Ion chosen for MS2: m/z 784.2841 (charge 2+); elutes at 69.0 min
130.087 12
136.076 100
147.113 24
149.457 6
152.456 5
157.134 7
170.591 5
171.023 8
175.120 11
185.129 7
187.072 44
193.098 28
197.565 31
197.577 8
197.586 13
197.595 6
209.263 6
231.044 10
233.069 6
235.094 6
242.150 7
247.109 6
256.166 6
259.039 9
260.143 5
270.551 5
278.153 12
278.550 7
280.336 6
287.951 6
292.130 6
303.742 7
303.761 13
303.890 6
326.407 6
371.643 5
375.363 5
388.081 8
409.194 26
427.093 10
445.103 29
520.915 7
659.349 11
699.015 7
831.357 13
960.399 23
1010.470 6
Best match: C[Pyro-carbamidomethyl]DEGYESGFMMMK - 75%
Measured neutral mass: 1566.554 Da
Annotated peaks: 147.113: y1 +K, 278.153: y2 +M, 409.194: y3 +M, 831.357: y7, 960.399: y8 +E, 259.039: b2 +C[Pyro-carbamidomethyl]D, 388.081: b3 +E, 445.103: b4 +G, 130.087: y1-NH3, 260.143: y2-H2O, 427.093: b4-H2O, 231.044: a2, 187.072: internal-EG, 292.130: internal-SGF, 136.076: Imm-Y

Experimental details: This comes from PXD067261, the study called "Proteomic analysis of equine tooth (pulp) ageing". Taxon: Equus caballus. Proteolytic enzyme: trypsin. The mass spectrometer was Q Exactive HF.